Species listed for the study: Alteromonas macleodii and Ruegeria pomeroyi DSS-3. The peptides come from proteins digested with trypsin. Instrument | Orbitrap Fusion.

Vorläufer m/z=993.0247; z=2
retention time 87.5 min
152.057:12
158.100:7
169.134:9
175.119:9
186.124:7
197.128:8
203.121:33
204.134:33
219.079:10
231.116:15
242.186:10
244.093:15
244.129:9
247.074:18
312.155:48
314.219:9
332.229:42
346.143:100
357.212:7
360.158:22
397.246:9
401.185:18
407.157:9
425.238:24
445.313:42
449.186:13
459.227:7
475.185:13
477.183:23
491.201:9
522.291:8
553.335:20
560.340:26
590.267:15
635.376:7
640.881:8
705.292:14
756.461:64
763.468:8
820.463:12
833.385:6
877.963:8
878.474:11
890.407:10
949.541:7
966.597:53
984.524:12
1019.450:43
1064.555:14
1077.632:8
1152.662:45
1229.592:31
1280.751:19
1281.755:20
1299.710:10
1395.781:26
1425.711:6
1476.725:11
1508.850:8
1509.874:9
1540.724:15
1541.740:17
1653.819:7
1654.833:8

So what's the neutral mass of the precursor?
Computed: 1984.035 Da. Method: (m/z − 1.00728) × 2.

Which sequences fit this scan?
MVDMLDKGEPLPVDLKGK
Certainty: 99%
Alternative assignments: none found

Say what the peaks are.
169.134: internal PV-CO, 186.124: y2-H2O, 197.128: internal PV, 203.121: a2, 204.134: y2, 219.079: internal DM-CO, 231.116: b2, 242.186: internal LK, 244.129: internal DK, 247.074: internal DM, 312.155: internal PVD, 314.219: y3-H2O, 332.229: y3, 346.143: b3, 357.212: internal LDK, 360.158: internal DML, 425.238: internal LPVD, 445.313: y4, 449.186: a4, 459.227: internal VDML, 475.185: internal DMLD, 477.183: b4, 522.291: internal PLPVD, 553.335: internal PVDLK, 560.340: y5, 590.267: b5, 635.376: internal PLPVDL, 640.881: y12++, 705.292: b6, 756.461: y7, 820.463: y15++, 833.385: b7, 877.963: y16++, 890.407: b8, 966.597: y9, 1019.450: b9, 1077.632: y10-H2O, 1152.662: y11, 1229.592: b11, 1280.751: y12, 1281.755: y12 isotope, 1395.781: y13, 1425.711: b13, 1540.724: b14, 1541.740: b14 isotope, 1653.819: b15, 1654.833: b15 isotope